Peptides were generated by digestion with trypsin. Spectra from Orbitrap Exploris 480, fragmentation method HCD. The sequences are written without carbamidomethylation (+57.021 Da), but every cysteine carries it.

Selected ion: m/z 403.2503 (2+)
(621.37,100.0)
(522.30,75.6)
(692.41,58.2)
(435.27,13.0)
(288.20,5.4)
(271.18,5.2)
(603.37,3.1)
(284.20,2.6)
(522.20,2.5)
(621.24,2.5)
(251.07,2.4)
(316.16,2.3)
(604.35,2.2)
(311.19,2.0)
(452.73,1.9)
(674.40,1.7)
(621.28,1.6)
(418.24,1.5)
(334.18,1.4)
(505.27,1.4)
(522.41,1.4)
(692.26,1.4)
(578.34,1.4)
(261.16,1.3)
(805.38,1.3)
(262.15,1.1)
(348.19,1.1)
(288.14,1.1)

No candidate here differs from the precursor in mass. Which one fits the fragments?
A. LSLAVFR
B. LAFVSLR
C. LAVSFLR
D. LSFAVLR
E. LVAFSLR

Answer C: LAVSFLR. Count of matched b and y ions: 1 for A, 4 for B, 7 for C, 3 for D and 4 for E.

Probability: 99%
Peak labels: 261.16 [int(FL)], 271.18 [y2-17], 284.20 [b3], 288.20 [y2], 311.19 [y5^2], 316.16 [int(VSF-18)], 334.18 [int(VSF)], 348.19 [int(SFL)], 435.27 [y3], 505.27 [y4-17], 522.30 [y4], 603.37 [y5-18], 604.35 [y5-17], 621.37 [y5], 674.40 [y6-18], 692.41 [y6]